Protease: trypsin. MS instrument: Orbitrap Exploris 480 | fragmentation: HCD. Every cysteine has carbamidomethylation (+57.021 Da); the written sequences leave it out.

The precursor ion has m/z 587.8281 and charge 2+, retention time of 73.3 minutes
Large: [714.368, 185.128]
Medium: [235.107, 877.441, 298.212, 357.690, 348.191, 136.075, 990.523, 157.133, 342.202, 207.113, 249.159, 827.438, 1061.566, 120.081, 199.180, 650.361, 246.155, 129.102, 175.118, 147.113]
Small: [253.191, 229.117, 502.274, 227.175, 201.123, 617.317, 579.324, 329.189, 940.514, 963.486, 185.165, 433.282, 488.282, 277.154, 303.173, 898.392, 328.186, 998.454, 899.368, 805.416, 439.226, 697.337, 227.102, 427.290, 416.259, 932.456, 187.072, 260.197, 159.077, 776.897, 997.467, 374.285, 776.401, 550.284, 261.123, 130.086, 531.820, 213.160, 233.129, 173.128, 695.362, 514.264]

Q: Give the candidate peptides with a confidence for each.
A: IALYPELEAR
How sure: 0.99

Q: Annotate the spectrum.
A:
| m/z | ion |
|---|---|
| 136.075 | Imm-Y |
| 157.133 | a2+ |
| 175.118 | y1+ |
| 185.128 | b2+ |
| 227.102 | int(PE) |
| 233.129 | int(YP-CO) |
| 246.155 | y2+ |
| 249.159 | int(LY-CO) |
| 261.123 | int(YP) |
| 277.154 | int(LY) |
| 298.212 | b3+ |
| 348.191 | int(ALY) |
| 357.690 | y6++ |
| 439.226 | y7++ |
| 488.282 | y4+ |
| 617.317 | y5+ |
| 714.368 | y6+ |
| 877.441 | y7+ |
| 990.523 | y8+ |
| 1061.566 | y9+ |

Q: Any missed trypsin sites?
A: No site was missed.

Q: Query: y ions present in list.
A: y1, y2, y4, y5, y6, y7, y8 and y9.

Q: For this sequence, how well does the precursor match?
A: The mass error is +1.9 ppm, as the calculated m/z is 587.8270.

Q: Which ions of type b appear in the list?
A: b2 and b3.